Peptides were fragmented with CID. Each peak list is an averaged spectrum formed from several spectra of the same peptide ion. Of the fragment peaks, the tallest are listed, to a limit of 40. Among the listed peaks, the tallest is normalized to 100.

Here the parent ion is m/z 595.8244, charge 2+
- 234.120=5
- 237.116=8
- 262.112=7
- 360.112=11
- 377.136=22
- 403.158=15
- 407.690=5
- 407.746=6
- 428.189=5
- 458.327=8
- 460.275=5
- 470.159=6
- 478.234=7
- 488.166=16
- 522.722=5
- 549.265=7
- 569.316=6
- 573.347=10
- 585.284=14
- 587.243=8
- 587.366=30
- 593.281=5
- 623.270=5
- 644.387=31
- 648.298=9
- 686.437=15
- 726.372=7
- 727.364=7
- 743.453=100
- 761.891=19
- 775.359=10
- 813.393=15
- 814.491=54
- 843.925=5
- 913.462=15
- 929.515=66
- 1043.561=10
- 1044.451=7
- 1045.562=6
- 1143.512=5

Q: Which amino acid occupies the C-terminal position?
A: The residue is lysine (K).

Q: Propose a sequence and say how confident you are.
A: FNDAGVEIVVK
Confidence in the match: 99%
Next best: nothing close

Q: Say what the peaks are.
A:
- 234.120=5 a2
- 237.116=8 unassigned
- 262.112=7 b2
- 360.112=11 b3-NH3
- 377.136=22 b3
- 403.158=15 unassigned
- 407.690=5 unassigned
- 407.746=6 y8++
- 428.189=5 unassigned
- 458.327=8 y4
- 460.275=5 unassigned
- 470.159=6 unassigned
- 478.234=7 unassigned
- 488.166=16 b5-NH3
- 522.722=5 unassigned
- 549.265=7 unassigned
- 569.316=6 unassigned
- 573.347=10 unassigned
- 585.284=14 unassigned
- 587.243=8 b6-NH3
- 587.366=30 y5
- 593.281=5 unassigned
- 623.270=5 unassigned
- 644.387=31 unassigned
- 648.298=9 unassigned
- 686.437=15 y6
- 726.372=7 unassigned
- 727.364=7 unassigned
- 743.453=100 y7
- 761.891=19 unassigned
- 775.359=10 unassigned
- 813.393=15 unassigned
- 814.491=54 y8
- 843.925=5 unassigned
- 913.462=15 unassigned
- 929.515=66 y9
- 1043.561=10 y10
- 1044.451=7 unassigned
- 1045.562=6 unassigned
- 1143.512=5 unassigned

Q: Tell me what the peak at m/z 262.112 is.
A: The identity of the m/z 262.112 peak is b2: the first 2 residues (FN), charge 1+.

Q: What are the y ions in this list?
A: y4, y5, y6, y7, y8, y9 and y10.

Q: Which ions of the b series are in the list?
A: b2 and b3.